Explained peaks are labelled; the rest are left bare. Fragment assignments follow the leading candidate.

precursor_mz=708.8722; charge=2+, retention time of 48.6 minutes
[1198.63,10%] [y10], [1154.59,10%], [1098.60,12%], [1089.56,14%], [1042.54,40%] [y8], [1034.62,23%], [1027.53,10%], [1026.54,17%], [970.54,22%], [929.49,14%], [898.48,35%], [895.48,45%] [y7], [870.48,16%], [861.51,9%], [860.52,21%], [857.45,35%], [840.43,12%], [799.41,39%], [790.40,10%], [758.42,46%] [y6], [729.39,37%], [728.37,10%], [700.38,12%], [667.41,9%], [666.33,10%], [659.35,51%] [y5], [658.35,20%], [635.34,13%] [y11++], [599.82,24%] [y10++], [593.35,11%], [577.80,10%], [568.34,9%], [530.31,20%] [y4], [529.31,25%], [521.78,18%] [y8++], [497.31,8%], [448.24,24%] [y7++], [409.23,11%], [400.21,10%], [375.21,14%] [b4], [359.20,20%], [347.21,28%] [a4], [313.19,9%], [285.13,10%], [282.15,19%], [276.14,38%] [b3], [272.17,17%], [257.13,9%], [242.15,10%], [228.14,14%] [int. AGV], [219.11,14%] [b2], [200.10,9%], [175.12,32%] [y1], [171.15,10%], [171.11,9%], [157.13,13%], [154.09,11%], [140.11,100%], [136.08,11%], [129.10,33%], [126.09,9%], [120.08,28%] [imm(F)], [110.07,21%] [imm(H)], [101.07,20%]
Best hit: FAGVFHVEK(+56.03)NGR (90%)
Elemental formula: C65H97N19O17 | Calculated monoisotopic mass: 1415.7310 Da | Mass error: -0.8 ppm | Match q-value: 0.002 | Taxon: Homo sapiens | Neutral mass: 1415.730 Da | Order not shown by the fragments: K9-G11

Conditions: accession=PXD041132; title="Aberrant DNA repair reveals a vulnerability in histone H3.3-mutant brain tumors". The sample under study is from Homo sapiens. Sample details: strain: U2OS; material: cells (histone gel bands from total extract). Cleaved with trypsin. How were the spectra acquired? On Q Exactive HF, using HCD.